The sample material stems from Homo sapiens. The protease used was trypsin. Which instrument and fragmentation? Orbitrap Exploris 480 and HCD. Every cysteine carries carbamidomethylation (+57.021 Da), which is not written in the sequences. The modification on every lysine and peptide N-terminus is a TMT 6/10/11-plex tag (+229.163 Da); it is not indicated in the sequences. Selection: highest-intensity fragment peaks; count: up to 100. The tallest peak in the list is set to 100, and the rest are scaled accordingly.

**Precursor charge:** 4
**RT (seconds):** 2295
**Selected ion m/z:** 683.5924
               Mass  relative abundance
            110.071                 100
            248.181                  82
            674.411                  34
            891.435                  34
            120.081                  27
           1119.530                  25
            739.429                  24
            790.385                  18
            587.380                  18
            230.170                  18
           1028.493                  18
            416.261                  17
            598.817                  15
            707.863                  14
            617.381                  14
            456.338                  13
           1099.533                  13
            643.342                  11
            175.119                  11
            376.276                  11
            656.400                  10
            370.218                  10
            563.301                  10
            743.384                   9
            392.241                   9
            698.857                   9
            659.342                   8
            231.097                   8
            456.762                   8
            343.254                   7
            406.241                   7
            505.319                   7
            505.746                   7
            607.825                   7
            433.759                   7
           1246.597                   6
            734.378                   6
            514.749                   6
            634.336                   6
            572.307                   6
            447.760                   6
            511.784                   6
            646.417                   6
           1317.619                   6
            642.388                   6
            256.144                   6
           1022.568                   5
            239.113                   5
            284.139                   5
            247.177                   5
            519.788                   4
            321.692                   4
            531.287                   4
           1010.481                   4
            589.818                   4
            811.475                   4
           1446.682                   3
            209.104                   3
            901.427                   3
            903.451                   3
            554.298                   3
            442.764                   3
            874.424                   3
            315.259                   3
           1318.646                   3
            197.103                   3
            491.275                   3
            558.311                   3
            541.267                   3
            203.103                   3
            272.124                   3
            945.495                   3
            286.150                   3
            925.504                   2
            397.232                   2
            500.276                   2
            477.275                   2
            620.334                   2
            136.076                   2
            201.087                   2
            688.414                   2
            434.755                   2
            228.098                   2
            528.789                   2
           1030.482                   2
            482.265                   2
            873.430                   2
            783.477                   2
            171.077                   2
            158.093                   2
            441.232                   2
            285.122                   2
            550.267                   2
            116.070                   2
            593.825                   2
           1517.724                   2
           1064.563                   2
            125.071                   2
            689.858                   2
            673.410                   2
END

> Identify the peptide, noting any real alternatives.
  ILMSHTSGSAAEAFAHTMQDLQR	confident

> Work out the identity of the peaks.
110.071 -> Imm-H; 674.411 -> b4; 891.435 -> y7; 120.081 -> Imm-F; 790.385 -> y6; 587.380 -> b3; 230.170 -> intact tag; 1028.493 -> y8; 416.261 -> y3; 598.817 -> b10-H2O++; 707.863 -> b12++; 456.338 -> b2; 1099.533 -> y9; 643.342 -> b11++; 175.119 -> y1; 656.400 -> b4-H2O; 563.301 -> b9-H2O++; 743.384 -> b13++; 698.857 -> b12-H2O++; 659.342 -> y5; 456.762 -> b6++; 343.254 -> b1; 406.241 -> b5++; 505.746 -> y8-H2O++; 607.825 -> b10++; 1246.597 -> y10; 734.378 -> b13-H2O++; 514.749 -> y8++; 634.336 -> b11-H2O++; 572.307 -> b9++; 447.760 -> b6-H2O++; 646.417 -> a4; 1317.619 -> y11; 239.113 -> int. HT; 519.788 -> b8-H2O++; 531.287 -> y4; 1010.481 -> y8-H2O; 811.475 -> b5; 1446.682 -> y12; 209.104 -> int. AH; 901.427 -> y17-H2O++; 315.259 -> a1; 491.275 -> b7-H2O++; 541.267 -> y9-H2O++; 272.124 -> int. AAE; 286.150 -> y2-NH3; 397.232 -> b5-H2O++; 500.276 -> b7++; 201.087 -> int. AE; 528.789 -> b8++; 873.430 -> y7-H2O; 783.477 -> a5; 158.093 -> y1-NH3; 550.267 -> y9++; 1517.724 -> y13